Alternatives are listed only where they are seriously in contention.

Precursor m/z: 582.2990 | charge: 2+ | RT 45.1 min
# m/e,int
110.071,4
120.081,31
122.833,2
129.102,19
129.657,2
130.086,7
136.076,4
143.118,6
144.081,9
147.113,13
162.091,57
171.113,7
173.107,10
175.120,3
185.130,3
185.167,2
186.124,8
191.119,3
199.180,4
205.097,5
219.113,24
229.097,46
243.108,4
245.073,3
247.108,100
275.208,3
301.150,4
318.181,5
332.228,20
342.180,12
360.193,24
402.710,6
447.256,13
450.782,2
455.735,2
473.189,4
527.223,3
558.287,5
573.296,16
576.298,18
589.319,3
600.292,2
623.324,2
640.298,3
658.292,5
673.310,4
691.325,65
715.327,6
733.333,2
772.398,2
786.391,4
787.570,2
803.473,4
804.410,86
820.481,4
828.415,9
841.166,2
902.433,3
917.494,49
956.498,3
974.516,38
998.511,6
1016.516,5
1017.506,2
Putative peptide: (+42.01)-FGLLDEDGKK
Reliability: 0.99
Monoisotopic mass: 1162.5870 Da
Error: -3.1 ppm
Share of listed intensity explained: 83%
Precursor neutral mass: 1162.583 Da
Stretches of unproven order: none
Peak labels: 147.11 -> y1 | 275.21 -> y2 | 332.23 -> y3 | 447.26 -> y4 | 576.30 -> y5 | 691.33 -> y6 | 804.41 -> y7 | 402.71 -> y7²⁺ | 917.49 -> y8 | 974.52 -> y9 | 247.11 -> b2 | 360.19 -> b3 | 129.10 -> y1-H2O | 130.09 -> y1-NH3 | 558.29 -> y5-H2O | 673.31 -> y6-H2O | 956.50 -> y9-H2O | 229.10 -> b2-H2O | 342.18 -> b3-H2O | 162.09 -> a1 | 219.11 -> a2 | 573.30 -> precursor-H2O²⁺ | 143.12 -> internal-GL-CO | 171.11 -> internal-GL | 186.12 -> internal-GK | 301.15 -> internal-DGK | 473.19 -> internal-LDED | 120.08 -> immonium F

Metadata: Source species: Homo sapiens. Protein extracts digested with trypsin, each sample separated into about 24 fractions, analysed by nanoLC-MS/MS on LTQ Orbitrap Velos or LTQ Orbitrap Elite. Digested with trypsin. Fragment ions were generated by HCD.